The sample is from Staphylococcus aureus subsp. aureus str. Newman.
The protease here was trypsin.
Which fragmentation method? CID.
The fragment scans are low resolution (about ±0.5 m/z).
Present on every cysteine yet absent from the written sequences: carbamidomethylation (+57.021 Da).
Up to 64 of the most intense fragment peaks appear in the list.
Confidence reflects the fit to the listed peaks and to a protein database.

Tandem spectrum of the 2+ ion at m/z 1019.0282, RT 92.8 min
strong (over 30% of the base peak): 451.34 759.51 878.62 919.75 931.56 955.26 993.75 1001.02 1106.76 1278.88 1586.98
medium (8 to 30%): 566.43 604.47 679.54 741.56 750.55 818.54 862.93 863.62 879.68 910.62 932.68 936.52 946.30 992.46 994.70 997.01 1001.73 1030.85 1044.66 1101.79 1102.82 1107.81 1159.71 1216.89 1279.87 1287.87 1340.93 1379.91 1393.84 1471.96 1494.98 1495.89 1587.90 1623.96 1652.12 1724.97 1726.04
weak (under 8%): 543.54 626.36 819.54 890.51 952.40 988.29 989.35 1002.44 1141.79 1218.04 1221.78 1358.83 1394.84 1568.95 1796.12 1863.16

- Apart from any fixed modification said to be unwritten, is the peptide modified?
  No.

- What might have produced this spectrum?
  1. KALTETDGDIDKAIDYLR | almost certain

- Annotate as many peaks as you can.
  451.34 is y(3), 566.43 is y(4), 679.54 is y(5), 750.55 is y(6), 878.62 is y(7), 993.75 is y(8), 1106.76 is y(9), 1221.78 is y(10), 1278.88 is y(11), 1393.84 is y(12), 1494.98 is y(13), 1623.96 is y(14), 1724.97 is y(15), 919.75 is y(16)++, 955.26 is y(17)++, 543.54 is b(5), 759.51 is b(7), 931.56 is b(9), 1044.66 is b(10), 1159.71 is b(11), 1287.87 is b(12), 1358.83 is b(13), 1471.96 is b(14), 1586.98 is b(15), 1863.16 is b(17), 910.62 is y(16)-H2O++, 946.30 is y(17)-H2O++, 626.36 is b(6)-H2O, 741.56 is b(7)-H2O, 1141.79 is b(11)-H2O, 1568.95 is b(15)-H2O, 879.68 is y(7) isotope, 932.68 is b(9) isotope, 994.70 is y(8) isotope, 1107.81 is y(9) isotope, 1279.87 is y(11) isotope, 1394.84 is y(12) isotope, 1495.89 is y(13) isotope, 1587.90 is b(15) isotope, 1726.04 is y(15) isotope

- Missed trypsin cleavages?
  After K1 and K12; 2 in total.

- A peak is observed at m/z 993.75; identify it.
  The m/z 993.75 peak is y(8), meaning the last 8 residues (DKAIDYLR), charge 1+.

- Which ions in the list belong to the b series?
  b5, b7, b9, b10, b11, b12, b13, b14, b15 and b17.